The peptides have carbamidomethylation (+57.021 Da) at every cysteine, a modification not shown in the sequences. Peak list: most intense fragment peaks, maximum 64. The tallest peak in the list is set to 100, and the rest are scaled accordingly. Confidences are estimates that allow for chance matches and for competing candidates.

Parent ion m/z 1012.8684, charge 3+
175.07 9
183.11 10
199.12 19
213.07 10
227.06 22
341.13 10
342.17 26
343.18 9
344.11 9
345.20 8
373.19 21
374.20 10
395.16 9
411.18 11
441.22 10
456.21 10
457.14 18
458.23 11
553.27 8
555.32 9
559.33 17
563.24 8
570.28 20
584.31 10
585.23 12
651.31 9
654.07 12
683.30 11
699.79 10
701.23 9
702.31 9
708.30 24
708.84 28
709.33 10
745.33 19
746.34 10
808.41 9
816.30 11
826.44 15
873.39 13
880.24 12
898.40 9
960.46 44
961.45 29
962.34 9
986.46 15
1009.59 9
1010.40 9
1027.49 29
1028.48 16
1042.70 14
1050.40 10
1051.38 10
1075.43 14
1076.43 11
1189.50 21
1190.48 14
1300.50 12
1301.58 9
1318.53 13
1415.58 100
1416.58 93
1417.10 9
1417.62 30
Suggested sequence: LLDVELSKEPISLALPENDSQWADVVR - 0.99
Theoretical neutral mass: 3035.5815 Da | Precursor mass error: +0.6 ppm | Matched intensity: 61% | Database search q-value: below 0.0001 | Organism: Trichodesmium erythraeum | Measured neutral mass: 3035.583 Da
Fragment annotation:
1415.58: y12
1416.58: y12 13C
960.46: y8
1027.49: b9
961.45: y8 13C
342.17: b3
708.30: y12²⁺
227.06: b2
373.19: y3
1189.50: y10
570.28: b5
745.33: y6
199.12: a2
559.33: y5
1028.48: b9 13C
1190.48: y10 13C
1075.43: y9
873.39: y7
1318.53: y11
1300.50: y11-H2O
683.30: b6
1076.43: y9 13C
746.34: y6 13C
441.22: b4
1009.59: b9-H2O
175.07: y1
898.40: b8
1301.58: y11-H2O 13C

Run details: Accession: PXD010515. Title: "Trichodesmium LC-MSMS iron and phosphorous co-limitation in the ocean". The sample derives from Trichodesmium erythraeum IMS101. Recorded for this sample: strain: IMS101. Digestion protease: trypsin. The measurements were made on Orbitrap Fusion. Fragments were measured at unit resolution, so match them within 0.5 m/z.